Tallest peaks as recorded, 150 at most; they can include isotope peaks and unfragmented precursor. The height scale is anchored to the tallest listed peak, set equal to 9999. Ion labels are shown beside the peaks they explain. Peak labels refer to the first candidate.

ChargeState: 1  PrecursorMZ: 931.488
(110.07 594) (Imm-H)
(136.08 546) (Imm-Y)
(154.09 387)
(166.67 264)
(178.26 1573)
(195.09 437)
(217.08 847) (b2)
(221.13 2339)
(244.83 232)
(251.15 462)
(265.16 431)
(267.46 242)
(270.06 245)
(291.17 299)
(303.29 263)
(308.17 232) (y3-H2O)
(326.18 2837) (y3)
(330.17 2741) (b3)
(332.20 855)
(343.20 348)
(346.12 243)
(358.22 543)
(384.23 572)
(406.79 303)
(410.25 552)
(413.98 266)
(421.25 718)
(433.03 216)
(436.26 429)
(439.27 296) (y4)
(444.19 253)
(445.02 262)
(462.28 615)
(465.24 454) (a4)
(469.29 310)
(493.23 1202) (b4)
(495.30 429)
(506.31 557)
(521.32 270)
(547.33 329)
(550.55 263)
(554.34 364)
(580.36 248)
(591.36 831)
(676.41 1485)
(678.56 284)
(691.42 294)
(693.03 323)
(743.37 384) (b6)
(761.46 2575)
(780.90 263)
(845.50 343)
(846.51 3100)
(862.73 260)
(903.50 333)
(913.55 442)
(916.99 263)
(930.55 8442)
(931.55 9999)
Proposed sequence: SEIYIHGL
Reliability: highly likely
Backbone bonds with an ion: 5 of 7
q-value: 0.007
Protein: Ribonuclease P protein subunit p20 (POP7, O75817)

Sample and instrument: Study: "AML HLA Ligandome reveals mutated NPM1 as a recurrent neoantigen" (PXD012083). In terms of species, the sample is from Homo sapiens. Experimental condition: clinical group: acute myeloid leukemia; extract: HLA-bound peptides (immunoprecipitation). The spectra come from peptides that were not subjected to protease digestion. Fragmented using HCD.